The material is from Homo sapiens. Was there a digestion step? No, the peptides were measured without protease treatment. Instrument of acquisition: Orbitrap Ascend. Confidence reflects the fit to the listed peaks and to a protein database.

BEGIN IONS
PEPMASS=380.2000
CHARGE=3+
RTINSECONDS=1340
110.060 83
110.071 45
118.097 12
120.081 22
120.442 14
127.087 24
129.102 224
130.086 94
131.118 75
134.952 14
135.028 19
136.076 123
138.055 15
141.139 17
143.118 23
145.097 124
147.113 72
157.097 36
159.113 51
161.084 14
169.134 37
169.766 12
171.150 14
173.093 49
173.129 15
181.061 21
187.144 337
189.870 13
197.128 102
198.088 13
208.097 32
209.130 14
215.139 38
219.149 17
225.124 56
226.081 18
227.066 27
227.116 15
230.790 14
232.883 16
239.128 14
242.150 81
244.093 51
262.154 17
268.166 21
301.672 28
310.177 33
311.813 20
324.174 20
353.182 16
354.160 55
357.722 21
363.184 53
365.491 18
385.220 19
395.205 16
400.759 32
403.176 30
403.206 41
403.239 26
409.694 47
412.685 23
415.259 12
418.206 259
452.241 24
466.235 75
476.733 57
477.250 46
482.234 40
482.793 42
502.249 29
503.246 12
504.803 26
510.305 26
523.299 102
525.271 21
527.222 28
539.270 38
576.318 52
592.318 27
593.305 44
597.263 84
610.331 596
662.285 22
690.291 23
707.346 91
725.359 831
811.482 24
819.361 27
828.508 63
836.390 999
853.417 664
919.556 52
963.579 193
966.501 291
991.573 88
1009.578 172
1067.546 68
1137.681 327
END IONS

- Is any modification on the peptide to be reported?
  No.

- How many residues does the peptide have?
  10 residues.

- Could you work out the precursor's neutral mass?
  The value is 1137.578 Da, the product of (m/z − 1.00728) and 3.

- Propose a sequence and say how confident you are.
  ATLQDSGRYK (99%)

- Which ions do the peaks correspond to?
  129.102 y1-H2O
130.086 y1-NH3
136.076 immonium Y
145.097 a2
147.113 y1
173.093 b2
187.144 internal TL-CO
197.128 internal TL-H2O
215.139 internal TL
242.150 internal LQ
244.093 internal QD
262.154 y4++
268.166 b3-H2O
310.177 y2
363.184 y6++
418.206 y7-H2O++
523.299 y4
525.271 y9-H2O++
592.318 y5-H2O
593.305 y5-NH3
610.331 y5
707.346 y6-H2O
725.359 y6
836.390 y7-NH3
853.417 y7
966.501 y8
1067.546 y9

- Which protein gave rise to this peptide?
  Obscurin (OBSCN, Q5VST9), residues 3157 to 3166.

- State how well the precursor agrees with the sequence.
  Using the theoretical m/z of 380.1999, one obtains an error of +0.3 ppm.